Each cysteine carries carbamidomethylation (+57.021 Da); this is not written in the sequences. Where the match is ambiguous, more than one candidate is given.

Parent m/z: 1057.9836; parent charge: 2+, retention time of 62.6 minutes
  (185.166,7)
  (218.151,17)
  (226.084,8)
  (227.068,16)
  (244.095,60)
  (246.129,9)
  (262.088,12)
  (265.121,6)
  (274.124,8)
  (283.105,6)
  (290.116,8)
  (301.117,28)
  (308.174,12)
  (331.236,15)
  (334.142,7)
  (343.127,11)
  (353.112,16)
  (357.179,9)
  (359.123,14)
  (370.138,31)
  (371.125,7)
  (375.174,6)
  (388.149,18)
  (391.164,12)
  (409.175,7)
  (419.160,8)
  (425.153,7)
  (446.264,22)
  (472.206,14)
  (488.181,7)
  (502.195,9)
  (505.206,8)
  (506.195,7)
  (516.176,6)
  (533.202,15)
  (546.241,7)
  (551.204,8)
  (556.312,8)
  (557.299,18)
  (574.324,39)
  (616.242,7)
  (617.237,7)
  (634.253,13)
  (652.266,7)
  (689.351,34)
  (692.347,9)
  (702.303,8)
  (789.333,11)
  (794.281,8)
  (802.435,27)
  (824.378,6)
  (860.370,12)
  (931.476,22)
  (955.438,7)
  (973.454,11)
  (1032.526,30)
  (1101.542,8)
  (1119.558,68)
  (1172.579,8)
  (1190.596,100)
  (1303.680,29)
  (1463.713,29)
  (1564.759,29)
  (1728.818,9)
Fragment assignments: 1190.596 y11; 1119.558 y10; 244.095 b2; 574.324 y5; 689.351 y6; 370.138 b4-18; 1032.526 y9; 1303.680 y12; 1463.713 y13; 1564.759 y14; 301.117 b3; 802.435 y7; 446.264 y4; 931.476 y8; 557.299 y5-17; 388.149 b4; 218.151 y2; 227.068 b2-17; 331.236 y3; 533.202 b5-18; 472.206 internal-LDQD; 359.123 internal-DQD; 634.253 b6-18; 262.088 internal-TC; 246.129 internal-CI-28; 357.179 internal-LDQ; 556.312 y5-18; 794.281 b7-18; 274.124 internal-CI; 1101.542 y10-18; 226.084 b2-18; 1172.579 y11-18; 652.266 b6; 425.153 internal-YTC; 409.175 internal-GSYT; 371.125 b4-17; 375.174 internal-TCI; 283.105 b3-18; 265.121 internal-YT
Likeliest peptide: DQGSYTCIASTELDQDLAK - almost certain
Chemical formula: C87H139N23O36S
Precursor mass error: +2.5 ppm
Explained intensity: 79%
Backbone bonds with an ion: 16 of 18
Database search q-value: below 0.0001
From protein: Neurofascin (NFASC, A0A6J2EEL3)
Residues: 717-735
Taxon: Zalophus californianus
Order taken from the database: D1-Q2, A18-K19

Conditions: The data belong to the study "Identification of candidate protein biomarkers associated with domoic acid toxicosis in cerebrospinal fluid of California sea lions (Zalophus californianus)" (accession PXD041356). Source organism: Zalophus californianus. Proteomics of cerebrospinal fluid from stranded California sea lions to find candidate biomarkers of domoic acid toxicosis. Animals were grouped as acute toxicosis (n=8), chronic toxicosis (n=19) or no toxicosis (n=13), with 40 post-mortem CSF samples analysed label-free. Experimental condition: material: cerebrospinal fluid; setting: stranded animals in rehabilitation, collected post-mortem. Proteolytic enzyme: trypsin. The instrument in this experiment was Orbitrap Fusion Lumos.